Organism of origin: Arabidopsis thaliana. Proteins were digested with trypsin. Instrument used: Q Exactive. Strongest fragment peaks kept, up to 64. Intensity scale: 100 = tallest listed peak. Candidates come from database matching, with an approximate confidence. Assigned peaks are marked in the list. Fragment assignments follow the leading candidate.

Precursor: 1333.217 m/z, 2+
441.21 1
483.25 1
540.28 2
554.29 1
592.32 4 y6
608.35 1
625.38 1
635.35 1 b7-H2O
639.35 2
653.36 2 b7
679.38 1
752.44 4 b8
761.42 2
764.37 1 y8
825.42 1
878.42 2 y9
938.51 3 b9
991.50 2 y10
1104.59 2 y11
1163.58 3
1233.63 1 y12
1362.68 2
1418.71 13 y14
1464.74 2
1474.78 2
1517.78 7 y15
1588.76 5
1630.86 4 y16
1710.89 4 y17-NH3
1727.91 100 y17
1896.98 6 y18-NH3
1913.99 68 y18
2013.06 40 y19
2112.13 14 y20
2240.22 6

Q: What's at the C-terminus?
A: Arginine, i.e. R.

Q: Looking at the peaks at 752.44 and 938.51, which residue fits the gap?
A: For a gap of 186.07, the match is tryptophan (W), with residue mass 186.08.

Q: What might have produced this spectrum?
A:
- IGPSAQVVWPIVGQEILNGDVGGGFR | 99%

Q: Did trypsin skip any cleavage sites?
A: No.